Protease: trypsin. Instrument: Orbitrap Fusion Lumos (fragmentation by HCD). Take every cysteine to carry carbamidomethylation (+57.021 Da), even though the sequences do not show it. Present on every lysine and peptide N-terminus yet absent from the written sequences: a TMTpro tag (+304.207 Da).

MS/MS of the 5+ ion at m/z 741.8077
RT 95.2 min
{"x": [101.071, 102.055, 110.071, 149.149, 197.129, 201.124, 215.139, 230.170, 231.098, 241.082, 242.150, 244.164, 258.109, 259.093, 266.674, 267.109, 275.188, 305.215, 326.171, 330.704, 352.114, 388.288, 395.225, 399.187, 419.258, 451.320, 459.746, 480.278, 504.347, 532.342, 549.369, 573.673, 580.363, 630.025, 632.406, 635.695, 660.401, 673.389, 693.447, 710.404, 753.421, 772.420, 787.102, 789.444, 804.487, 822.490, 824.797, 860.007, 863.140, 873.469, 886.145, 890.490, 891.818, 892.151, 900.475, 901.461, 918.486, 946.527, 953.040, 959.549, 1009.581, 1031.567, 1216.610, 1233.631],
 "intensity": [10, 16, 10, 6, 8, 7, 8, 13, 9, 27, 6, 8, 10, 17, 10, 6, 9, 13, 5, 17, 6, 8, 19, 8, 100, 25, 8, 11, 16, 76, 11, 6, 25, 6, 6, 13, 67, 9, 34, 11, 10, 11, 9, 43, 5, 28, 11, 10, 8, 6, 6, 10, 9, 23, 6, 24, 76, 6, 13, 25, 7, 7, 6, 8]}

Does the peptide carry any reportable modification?
Yes. The peptide carries the following: ammonia loss on Q12.

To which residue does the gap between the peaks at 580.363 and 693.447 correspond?
Gap: 113.084 | Match: leucine or isoleucine (L/I) | Residue mass: 113.084

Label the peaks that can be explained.
451.320 is y1 +K; 580.363 is y2 +E; 693.447 is y3 +L; 822.490 is y4 +E; 959.549 is y5 +H; 480.278 is y5²⁺; 860.007 is y10²⁺; 573.673 is y10³⁺; 953.040 is y12²⁺ +GE; 635.695 is y12³⁺; 1009.581 is y13²⁺ +L; 673.389 is y13³⁺; 710.404 is y14³⁺ +Q(-nh3); 753.421 is y15³⁺ +E; 787.102 is y16³⁺ +T; 824.797 is y17³⁺ +L; 863.140 is y18³⁺ +D; 892.151 is y19³⁺ +S; 419.258 is b1 +N; 532.342 is b2 +L; 660.401 is b3 +Q; 789.444 is b4 +E; 918.486 is b5 +E; 1031.567 is b6 +I; 1233.631 is b8 +SD; 804.487 is y4-H2O; 772.420 is b4-NH3; 900.475 is b5-H2O; 901.461 is b5-NH3; 1216.610 is b8-NH3; 504.347 is a2; 632.406 is a3; 890.490 is a5; 197.129 is LT-H2O internal; 201.124 is IS internal; 215.139 is LT internal; 231.098 is TE internal; 241.082 is EQ(-nh3) internal; 242.150 is LQ internal; 258.109 is QE internal; 259.093 is EE internal; 267.109 is HE internal; 101.071 is Imm-Q; 102.055 is Imm-E; 110.071 is Imm-H; 305.215 is whole tag

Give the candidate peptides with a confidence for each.
NLQEEISDLTEQ(-nh3)LGEGGKNVHELEK
How sure: 85%
Competing matches: none